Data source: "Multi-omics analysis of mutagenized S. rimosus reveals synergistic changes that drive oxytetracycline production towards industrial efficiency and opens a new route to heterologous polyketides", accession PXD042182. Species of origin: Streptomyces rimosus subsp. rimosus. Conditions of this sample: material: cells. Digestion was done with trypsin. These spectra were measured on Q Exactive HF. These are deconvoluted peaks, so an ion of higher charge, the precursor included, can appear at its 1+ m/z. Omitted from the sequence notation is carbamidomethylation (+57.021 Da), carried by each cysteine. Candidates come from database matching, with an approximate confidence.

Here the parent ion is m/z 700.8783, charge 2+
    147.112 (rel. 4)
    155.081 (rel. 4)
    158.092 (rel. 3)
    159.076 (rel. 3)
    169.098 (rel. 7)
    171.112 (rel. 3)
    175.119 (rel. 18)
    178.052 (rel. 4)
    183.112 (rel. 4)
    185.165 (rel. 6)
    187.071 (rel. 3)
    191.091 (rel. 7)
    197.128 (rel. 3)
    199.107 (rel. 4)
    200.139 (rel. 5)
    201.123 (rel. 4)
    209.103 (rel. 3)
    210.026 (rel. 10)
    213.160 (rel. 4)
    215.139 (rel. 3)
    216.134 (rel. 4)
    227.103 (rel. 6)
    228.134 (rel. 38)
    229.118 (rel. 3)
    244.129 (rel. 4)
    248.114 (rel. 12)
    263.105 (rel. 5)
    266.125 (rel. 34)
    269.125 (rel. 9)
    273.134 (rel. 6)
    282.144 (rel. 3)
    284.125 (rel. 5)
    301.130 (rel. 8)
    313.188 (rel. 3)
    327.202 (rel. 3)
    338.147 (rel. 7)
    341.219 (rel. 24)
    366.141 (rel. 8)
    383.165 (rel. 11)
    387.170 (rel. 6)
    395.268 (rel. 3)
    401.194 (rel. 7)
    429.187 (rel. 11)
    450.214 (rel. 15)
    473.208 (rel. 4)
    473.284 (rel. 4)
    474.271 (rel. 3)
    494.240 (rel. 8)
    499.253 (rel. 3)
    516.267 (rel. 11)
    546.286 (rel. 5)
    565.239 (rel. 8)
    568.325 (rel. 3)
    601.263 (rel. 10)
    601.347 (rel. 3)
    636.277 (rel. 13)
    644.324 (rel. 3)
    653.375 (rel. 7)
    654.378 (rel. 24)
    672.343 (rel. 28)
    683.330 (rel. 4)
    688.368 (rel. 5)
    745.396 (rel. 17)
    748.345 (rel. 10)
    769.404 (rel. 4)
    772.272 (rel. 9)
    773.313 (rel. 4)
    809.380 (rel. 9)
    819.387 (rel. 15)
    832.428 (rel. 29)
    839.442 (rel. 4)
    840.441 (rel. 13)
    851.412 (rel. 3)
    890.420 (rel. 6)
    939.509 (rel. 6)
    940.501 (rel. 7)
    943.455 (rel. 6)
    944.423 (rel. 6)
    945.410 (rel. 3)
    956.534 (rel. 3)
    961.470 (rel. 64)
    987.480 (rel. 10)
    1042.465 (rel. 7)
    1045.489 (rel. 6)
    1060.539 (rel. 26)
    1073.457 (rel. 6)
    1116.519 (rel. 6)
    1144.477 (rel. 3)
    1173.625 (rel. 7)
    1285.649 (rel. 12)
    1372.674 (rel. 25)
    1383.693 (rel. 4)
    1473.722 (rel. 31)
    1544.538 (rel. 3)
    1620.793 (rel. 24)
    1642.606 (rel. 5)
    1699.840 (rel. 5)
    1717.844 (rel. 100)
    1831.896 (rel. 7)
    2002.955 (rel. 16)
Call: INLVESGSGAAVQR (confidence 99%)
Modified residues: none | Monoisotopic mass: 1399.7419 Da | Mass error: +0.1 ppm | Backbone bonds with an ion: 9 of 13 | Observed mass: 1399.742 Da | Residues the ladder does not order: I1-N2, G9-A10, A11-Q13
Fragment matches: [(961.470, "y10"), (228.134, "b2"), (832.428, "y9"), (1060.539, "y11"), (341.219, "b3"), (175.119, "y1"), (745.396, "y8"), (1173.625, "y12"), (943.455, "y10-H2O"), (688.368, "y7"), (200.139, "a2"), (473.284, "y4"), (327.202, "int NLV"), (158.092, "y1-NH3"), (601.347, "y6")]